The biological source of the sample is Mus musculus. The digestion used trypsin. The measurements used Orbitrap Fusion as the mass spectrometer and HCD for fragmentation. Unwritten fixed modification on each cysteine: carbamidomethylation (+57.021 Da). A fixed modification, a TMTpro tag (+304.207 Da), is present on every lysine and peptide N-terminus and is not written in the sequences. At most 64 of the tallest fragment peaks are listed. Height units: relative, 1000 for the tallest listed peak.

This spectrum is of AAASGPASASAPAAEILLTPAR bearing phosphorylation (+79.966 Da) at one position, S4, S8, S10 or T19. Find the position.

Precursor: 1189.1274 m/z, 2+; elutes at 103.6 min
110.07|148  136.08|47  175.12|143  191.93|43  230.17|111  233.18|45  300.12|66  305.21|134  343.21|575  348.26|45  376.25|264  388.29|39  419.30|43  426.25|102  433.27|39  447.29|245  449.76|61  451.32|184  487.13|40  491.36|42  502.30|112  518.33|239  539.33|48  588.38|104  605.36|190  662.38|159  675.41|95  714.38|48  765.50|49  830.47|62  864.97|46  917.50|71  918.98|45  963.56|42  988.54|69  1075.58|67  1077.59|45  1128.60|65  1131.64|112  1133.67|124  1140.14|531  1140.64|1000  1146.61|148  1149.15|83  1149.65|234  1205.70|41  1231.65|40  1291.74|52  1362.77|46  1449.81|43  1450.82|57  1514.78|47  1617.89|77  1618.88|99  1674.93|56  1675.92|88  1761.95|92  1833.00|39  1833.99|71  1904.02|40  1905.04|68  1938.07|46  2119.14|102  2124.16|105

Modification site T19, peptide AAASGPASASAPAAEILLT(+79.97)PAR. Compatible with b10 at 1075.58, b11 at 1146.61 and b15 at 1514.78: T19. Not compatible: S10. Placement on T19 fits b8 at 917.50, b9 at 988.54 and b11 at 1146.61; placement on S8 does not. The observation of b4 at 605.36, b5 at 662.38 and b11 at 1146.61 is consistent with T19 and inconsistent with S4.

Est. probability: 0.99
Peak identities: y1 175.12, whole tag 305.21, y3 343.21, a1 348.26, b1 376.25, a2 419.30, y4-H3PO4 426.25, b2 447.29, b3 518.33, y5-H3PO4 539.33, b4 605.36, b5 662.38, y7-H3PO4 765.50, b7 830.47, b8 917.50, b9 988.54, b10 1075.58, b11-H2O 1128.60, y11-H3PO4 1133.67, precursor-H3PO4²⁺ 1140.14, precursor-H3PO4²⁺+i 1140.64, b11 1146.61, y11 1231.65, y13-H3PO4 1291.74, y14-H3PO4 1362.77, y15-H3PO4 1449.81, y15-H3PO4+i 1450.82, b15 1514.78, y17-H3PO4 1617.89, y17-H3PO4+i 1618.88, y18-H3PO4 1674.93, y19-H3PO4 1761.95, y20-H3PO4 1833.00, y20-H3PO4+i 1833.99, y21-H3PO4 1904.02